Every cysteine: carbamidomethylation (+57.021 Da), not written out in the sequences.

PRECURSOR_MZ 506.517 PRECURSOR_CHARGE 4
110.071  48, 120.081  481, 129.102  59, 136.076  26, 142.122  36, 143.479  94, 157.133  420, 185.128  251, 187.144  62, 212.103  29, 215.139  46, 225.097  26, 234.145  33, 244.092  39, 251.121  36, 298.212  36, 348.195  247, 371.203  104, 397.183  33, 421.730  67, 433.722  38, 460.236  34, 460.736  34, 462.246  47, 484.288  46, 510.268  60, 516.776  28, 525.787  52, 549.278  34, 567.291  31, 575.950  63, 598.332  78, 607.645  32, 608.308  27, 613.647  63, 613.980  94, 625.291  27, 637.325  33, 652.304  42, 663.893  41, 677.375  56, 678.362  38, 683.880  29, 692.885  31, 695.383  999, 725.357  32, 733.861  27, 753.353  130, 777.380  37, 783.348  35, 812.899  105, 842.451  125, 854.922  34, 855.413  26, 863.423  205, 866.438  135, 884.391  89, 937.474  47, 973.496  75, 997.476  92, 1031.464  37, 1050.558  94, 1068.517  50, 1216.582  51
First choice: LALTASHIN(deam)QMFPNIHSK - 0.60; LALTASHINQ(deam)MFPNIHSK - 0.35
Protein: Condensin complex subunit dpy-26 (dpy-26, G5EGE9)
Protein's organism: Caenorhabditis elegans
Precursor neutral mass: 2022.039 Da
What each peak is for the first candidate:
immonium H 110.071
immonium F 120.081
y1-18 129.102
a2 157.133
b2 185.128
internal LT-28 187.144
internal PN 212.103
internal LT 215.139
internal SH 225.097
y2 234.145
internal N(deam)Q 244.092
b3 298.212
y6^2 348.195
y3 371.203
internal TASH 397.183
y7^2 421.730
internal PNIH 462.246
y4 484.288
b10-18^2 516.776
b10^2 525.787
internal PNIHS 549.278
y15^3 575.950
y5 598.332
y16^3 613.647
y16^3 M+1 613.980
y17^3 637.325
y6-18 677.375
y6-17 678.362
y6 695.383
y12-17^2 725.357
y12^2 733.861
y13^2 777.380
y14^2 812.899
y7 842.451
y15^2 863.423
y8 973.496
b10 1050.558
y10 1216.582

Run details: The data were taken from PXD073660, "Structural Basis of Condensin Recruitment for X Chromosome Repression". The specimen is from Caenorhabditis elegans. Sample details: treatment: BS3 cross-linking; dose: 0.5 mM BS3; extract: in-gel trypsin digest of cross-linked bands. The protease used was trypsin. Spectra were acquired on Orbitrap Ascend.